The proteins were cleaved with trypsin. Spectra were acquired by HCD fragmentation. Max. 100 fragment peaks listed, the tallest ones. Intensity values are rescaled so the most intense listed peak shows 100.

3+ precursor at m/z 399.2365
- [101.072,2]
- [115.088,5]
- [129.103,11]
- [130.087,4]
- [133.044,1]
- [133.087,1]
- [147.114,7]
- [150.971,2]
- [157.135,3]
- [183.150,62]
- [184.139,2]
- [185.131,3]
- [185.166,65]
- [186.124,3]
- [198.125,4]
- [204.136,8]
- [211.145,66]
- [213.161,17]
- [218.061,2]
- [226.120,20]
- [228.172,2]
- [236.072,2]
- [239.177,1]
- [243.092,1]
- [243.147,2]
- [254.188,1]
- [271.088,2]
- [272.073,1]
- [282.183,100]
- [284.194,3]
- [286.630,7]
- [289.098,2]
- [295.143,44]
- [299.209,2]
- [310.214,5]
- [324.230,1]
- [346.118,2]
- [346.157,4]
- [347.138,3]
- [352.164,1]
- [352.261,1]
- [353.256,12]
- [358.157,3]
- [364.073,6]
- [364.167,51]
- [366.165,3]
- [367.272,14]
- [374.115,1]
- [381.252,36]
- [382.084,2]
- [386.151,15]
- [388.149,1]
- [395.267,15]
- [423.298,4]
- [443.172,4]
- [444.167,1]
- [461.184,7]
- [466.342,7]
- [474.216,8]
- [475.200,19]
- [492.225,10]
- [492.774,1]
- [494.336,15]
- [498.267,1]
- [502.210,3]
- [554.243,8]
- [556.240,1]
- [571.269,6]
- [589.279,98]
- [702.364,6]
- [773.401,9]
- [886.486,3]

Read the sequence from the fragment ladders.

Precursor m/z = 399.2365, charge = 3+, neutral mass = 1194.688 Da.

The y ladder begins at 19.018 (water plus a proton) and is read from the C-terminus:
y1 147.114: +128.096 = K
y2 204.136: +57.022 = G
y3 364.167: +160.031 = C(+57.02)
y4 492.225: +128.058 = Q
y5 589.279: +97.054 = P
y6 702.364: +113.085 = L/I
y7 773.401: +71.037 = A
y8 886.486: +113.085 = L/I
Gap between the last y ion and the whole peptide (MH+): 309.21 = residues not identified by this step

b ions: N-terminus first, starting mass one proton (1.007):
b2 213.161: +212.154 = a mass that would fit L/I + V
b3 310.214: +97.053 = P
b4 423.298: +113.084 = L/I
b5 494.336: +71.038 = A

Together the steps give [gap 212.154]PLALPQC[Carbamidomethyl]GK, with each open stretch written as its mass. Read L as L or I.

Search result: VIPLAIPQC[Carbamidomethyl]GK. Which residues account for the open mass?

VI accounts for the 212.154 gap (calc. 212.152).
Total: 1194.679 Da calculated, 1194.688 Da from the precursor.

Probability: 99%
Peak annotations: immonium Q at 101.072, y1-H2O at 129.103, y1-NH3 at 130.087, immonium C(cam) at 133.044, y1 at 147.114, LA-CO internal at 157.135, IP-CO internal at 183.150, LA internal at 185.131, a2 at 185.166, y2-H2O at 186.124, PQ-CO internal at 198.125, y2 at 204.136, IP internal at 211.145, b2 at 213.161, C[Carbamidomethyl]G internal at 218.061, PQ internal at 226.120, PLA internal at 282.183, y5-NH3^2 at 286.630, QC[Carbamidomethyl] internal at 289.098, y5^2 at 295.143, b3 at 310.214, IPL internal at 324.230, QC[Carbamidomethyl]G internal at 346.118, y3-H2O at 346.157, y3-NH3 at 347.138, y3 at 364.167, PQC[Carbamidomethyl] internal at 386.151, IPLA internal at 395.267, b4 at 423.298, PQC[Carbamidomethyl]G internal at 443.172, a5 at 466.342, y4-H2O at 474.216, y4-NH3 at 475.200, y4 at 492.225, b5 at 494.336, y5 at 589.279, y6 at 702.364, y7 at 773.401, y8 at 886.486